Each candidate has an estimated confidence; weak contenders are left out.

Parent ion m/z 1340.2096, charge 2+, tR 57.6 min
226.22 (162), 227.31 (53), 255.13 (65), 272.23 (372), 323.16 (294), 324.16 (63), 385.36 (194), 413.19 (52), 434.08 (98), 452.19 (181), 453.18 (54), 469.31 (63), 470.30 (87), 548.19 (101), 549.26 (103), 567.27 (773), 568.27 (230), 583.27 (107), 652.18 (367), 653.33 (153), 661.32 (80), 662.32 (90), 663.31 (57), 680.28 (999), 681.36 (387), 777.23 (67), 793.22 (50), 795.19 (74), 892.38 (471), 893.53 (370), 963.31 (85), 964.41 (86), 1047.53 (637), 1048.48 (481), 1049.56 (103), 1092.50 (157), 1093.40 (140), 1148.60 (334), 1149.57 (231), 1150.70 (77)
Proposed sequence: PPKEDLPDAEIVNLTPGTMLYLPR
Confidence: very strong, 99%
Modifications: none; Elemental formula: C121H195N29O37S; Error: +2.1 ppm; Explained intensity: 75%; Bond coverage: 13 of 23; Source protein: Uncharacterized protein YxbC (yxbC, P46327); Location: 197-220; Specificity: one end was not made by the enzyme; Order not shown by the fragments: P1-K3, P7-D8, I11-L14, P16-M19, P23-R24
Assignments:
y2-NH3+ 255.13
y2+ 272.23
b3+ 323.16
y3+ 385.36
b4-H2O+ 434.08
b4+ 452.19
b4+ M+1 453.18
y4+ 548.19
b5-H2O+ 549.26
b5+ 567.27
b5+ M+1 568.27
y5+ 661.32
b6-H2O+ 662.32
b6+ 680.28
b6+ M+1 681.36
b8+ 892.38
b9+ 963.31
y9+ 1047.53
y9+ M+1 1048.48
b10+ 1092.50
y10+ 1148.60
y10+ M+1 1149.57

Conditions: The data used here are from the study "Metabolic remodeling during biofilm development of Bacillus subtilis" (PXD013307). The biological material was derived from Bacillus subtilis subsp. subtilis NCIB 3610 = ATCC 6051 = DSM 10. The sample: strain: NCIB 3610; material: pellicle biofilm cells; time: 28 h. The protein sample was treated with trypsin for digestion. For these spectra the fragmentation method was HCD. The fragment scans are low resolution (about ±0.5 m/z).